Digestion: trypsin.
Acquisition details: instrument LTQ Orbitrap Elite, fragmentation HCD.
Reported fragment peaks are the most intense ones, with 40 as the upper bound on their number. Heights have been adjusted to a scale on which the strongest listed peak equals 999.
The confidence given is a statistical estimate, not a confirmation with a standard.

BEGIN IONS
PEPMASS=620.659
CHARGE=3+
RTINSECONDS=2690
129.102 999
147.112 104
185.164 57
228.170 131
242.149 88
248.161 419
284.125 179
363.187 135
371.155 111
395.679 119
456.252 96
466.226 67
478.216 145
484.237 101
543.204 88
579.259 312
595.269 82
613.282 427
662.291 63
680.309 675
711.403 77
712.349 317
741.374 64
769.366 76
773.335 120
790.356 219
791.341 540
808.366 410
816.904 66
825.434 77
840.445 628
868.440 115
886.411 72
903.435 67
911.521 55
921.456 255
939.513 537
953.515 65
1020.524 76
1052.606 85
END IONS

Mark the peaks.
ion	m/z
y1 +K	147.112
y2 +T	248.161
y3 +D	363.187
y4 +D	478.216
y5 +T	579.259
y6 +T	680.309
y7 +Q	808.366
y8 +I	921.456
y9 +V	1020.524
y15++	816.904
b2 +VK	228.170
b7	711.403
b8 +E	840.445
b9 +V	939.513
b10 +I	1052.606
y1-H2O	129.102
y6-H2O	662.291
y7-H2O	790.356
y7-NH3	791.341
y7-H2O++	395.679
y8-H2O	903.435
a9	911.521
int IQ	242.149
int PGE	284.125
int PGES	371.155
int PGESL	484.237
int PGESLE	613.282

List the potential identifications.
* VKPGESLEVIQTTDDTK | 0.99

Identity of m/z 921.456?
What appears at m/z 921.456 is y8, namely the last 8 residues (IQTTDDTK), charge 1+.

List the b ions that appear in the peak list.
b2, b7, b8, b9 and b10.

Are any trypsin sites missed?
No, none.